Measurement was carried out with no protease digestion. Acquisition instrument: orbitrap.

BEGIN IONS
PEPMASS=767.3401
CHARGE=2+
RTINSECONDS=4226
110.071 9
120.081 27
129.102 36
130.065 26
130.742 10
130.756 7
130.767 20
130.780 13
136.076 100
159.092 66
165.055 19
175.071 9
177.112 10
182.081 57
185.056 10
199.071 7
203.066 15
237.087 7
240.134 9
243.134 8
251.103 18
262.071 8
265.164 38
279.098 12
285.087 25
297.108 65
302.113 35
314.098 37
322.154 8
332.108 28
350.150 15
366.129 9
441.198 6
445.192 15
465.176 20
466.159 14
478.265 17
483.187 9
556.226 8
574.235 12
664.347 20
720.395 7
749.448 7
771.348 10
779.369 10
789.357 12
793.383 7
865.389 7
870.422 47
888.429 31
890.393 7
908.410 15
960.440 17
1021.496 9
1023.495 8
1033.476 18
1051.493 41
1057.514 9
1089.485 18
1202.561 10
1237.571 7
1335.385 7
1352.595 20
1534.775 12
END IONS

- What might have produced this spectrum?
  - DSELEKSVYWDY (0.99)

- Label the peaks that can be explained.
  imm. Y at 136.076; imm. W at 159.092; a2 at 175.071; y1 at 182.081; b2-H2O at 185.056; b2 at 203.066; int(EL) at 243.134; y2-H2O at 279.098; y2 at 297.108; int(WD) at 302.113; b3-H2O at 314.098; int(YW-CO) at 322.154; b3 at 332.108; int(YW) at 350.150; b4 at 445.192; y3-H2O at 465.176; int(KSVY) at 478.265; y3 at 483.187; b5-H2O at 556.226; b5 at 574.235; b7-H2O at 771.348; b7 at 789.357; b8-H2O at 870.422; b8 at 888.429; y7 at 960.440; a9 at 1023.495; b9-H2O at 1033.476; b9 at 1051.493; y8 at 1089.485; y9 at 1202.561; b10 at 1237.571; b11 at 1352.595

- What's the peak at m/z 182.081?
  m/z 182.081 is y1: the last residue (Y), charge 1+.

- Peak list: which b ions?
  b2, b3, b4, b5, b7, b8, b9, b10 and b11.

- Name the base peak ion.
  That's imm. Y at m/z 136.076, in other words the immonium ion of tyrosine.